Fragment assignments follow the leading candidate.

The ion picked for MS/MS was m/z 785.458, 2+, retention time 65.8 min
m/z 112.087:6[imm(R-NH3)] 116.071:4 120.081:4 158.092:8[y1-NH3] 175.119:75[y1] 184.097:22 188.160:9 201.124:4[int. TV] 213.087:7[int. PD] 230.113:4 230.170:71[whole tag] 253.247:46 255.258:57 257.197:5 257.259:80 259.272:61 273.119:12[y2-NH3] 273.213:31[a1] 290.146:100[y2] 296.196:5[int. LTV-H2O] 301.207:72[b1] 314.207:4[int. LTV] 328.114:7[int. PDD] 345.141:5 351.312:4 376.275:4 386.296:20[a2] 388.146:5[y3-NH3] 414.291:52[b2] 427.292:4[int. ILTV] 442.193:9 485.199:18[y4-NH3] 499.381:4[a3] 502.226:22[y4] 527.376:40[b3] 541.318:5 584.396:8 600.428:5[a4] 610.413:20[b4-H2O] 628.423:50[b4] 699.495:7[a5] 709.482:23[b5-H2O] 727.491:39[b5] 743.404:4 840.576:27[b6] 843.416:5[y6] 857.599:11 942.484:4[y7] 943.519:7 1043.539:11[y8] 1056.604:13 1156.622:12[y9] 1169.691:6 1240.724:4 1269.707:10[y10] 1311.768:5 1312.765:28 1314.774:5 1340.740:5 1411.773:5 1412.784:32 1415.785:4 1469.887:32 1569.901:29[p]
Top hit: [TMT6plex]-AILTVLK[Succinyl]PDDR
Estimated confidence: strong
Competing matches: none close
Elemental formula: C67[13C]4H121N16[15N]O22 | Calculated mass: 1568.8977 Da | Explained intensity: 62% | Neutral mass: 1568.901 Da | Residues the ladder does not order: P8-D9

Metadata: Origin (species): Lathyrus oleraceus subsp. oleraceus. The sample: material: seed protein isolate. Digestion of the proteins employed trypsin. Spectra from Q Exactive.